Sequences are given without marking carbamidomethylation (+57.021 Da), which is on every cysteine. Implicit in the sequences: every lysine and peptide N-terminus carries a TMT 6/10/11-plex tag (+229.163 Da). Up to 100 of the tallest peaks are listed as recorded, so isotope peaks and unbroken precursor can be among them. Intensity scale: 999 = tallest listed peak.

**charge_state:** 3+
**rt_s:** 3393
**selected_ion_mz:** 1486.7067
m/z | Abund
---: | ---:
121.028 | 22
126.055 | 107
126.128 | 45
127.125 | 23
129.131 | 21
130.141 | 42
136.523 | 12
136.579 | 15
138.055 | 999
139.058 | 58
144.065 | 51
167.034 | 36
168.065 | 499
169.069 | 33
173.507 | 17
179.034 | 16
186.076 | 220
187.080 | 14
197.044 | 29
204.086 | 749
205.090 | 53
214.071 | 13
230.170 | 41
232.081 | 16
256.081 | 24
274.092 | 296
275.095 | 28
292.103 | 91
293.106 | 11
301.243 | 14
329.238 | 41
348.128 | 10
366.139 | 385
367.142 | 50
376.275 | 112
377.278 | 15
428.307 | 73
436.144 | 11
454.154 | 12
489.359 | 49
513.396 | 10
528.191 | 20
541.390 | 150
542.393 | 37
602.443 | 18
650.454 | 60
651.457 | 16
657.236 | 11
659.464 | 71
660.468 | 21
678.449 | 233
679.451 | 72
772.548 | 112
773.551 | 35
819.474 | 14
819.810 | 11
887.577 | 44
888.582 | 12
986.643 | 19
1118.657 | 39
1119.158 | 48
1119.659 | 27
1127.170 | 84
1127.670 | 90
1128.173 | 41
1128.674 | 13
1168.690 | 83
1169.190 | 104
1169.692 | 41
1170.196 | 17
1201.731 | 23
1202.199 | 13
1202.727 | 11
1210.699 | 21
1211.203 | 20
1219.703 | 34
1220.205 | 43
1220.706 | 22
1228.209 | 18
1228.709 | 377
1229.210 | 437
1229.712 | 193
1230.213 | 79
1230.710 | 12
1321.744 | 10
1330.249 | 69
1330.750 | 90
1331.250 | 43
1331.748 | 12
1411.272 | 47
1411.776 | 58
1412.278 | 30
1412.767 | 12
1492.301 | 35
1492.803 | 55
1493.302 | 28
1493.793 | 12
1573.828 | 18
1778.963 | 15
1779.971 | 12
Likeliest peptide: VVLHPN[Glycan:HexNAc4Hex5NeuAc2]YSQVDIGLIK (90%)
Modifications: an N-glycan of composition HexNAc4Hex5NeuAc2 on N6
Matched intensity: 88%
Source protein: Haptoglobin (HP, P00738)
Position in protein: 236-251
Precursor neutral mass: 4457.098 Da
Order not fixed by the main ion series: P5-Y7, S8-Q9
Peak annotations: 126.128 reporter; 127.125 reporter; 129.131 reporter; 130.141 reporter; 138.055 HexNAc fragment; 139.058 HexNAc fragment 13C; 144.065 HexNAc fragment; 168.065 HexNAc-2H2O; 169.069 HexNAc-2H2O 13C; 186.076 HexNAc-H2O; 187.080 HexNAc-H2O 13C; 204.086 HexNAc; 205.090 HexNAc 13C; 230.170 cleaved tag; 274.092 NeuAc-H2O; 275.095 NeuAc-H2O 13C; 292.103 NeuAc; 293.106 NeuAc 13C; 301.243 a1; 329.238 b1; 366.139 HexHexNAc; 367.142 HexHexNAc 13C; 376.275 y1; 377.278 y1 13C; 428.307 b2; 489.359 y2; 513.396 a3; 528.191 Hex2HexNAc; 541.390 b3; 542.393 b3 13C; 602.443 y3; 650.454 a4; 651.457 a4 13C; 657.236 HexHexNAcNeuAc; 659.464 y4; 660.468 y4 13C; 678.449 b4; 679.451 b4 13C; 772.548 y5; 773.551 y5 13C; 819.474 Y1³⁺; 819.810 Y1³⁺ 13C; 887.577 y6; 888.582 y6 13C; 986.643 y7; 1127.170 Y0²⁺; 1127.670 Y0²⁺ 13C; 1128.173 Y0²⁺ 13C2; 1128.674 Y0²⁺ 13C3; 1201.731 y9; 1202.727 y9 13C; 1228.709 Y1²⁺; 1229.210 Y1²⁺ 13C; 1229.712 Y1²⁺ 13C2; 1230.213 Y1²⁺ 13C3; 1330.249 Y2²⁺; 1330.750 Y2²⁺ 13C; 1331.250 Y2²⁺ 13C2; 1331.748 Y2²⁺ 13C3; 1411.272 Y3²⁺; 1411.776 Y3²⁺ 13C; 1412.278 Y3²⁺ 13C2; 1492.301 Y4²⁺; 1492.803 Y4²⁺ 13C; 1493.302 Y4²⁺ 13C2; 1493.793 Y4²⁺ 13C3

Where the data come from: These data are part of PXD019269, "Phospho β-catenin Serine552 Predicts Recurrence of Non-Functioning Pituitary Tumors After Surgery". Sample from Homo sapiens. Experimental condition: material: pituitary tumour tissue; clinical group: non-functioning pituitary tumour; extract: TiO2 phosphopeptide enrichment; tmt channels: non-invasive/non-recurrent (126), invasive (127, 129), recurrent (130); fraction: bRPLC fraction 11. enzyme=trypsin. Instrument used: LTQ Orbitrap. Fragmentation used: HCD.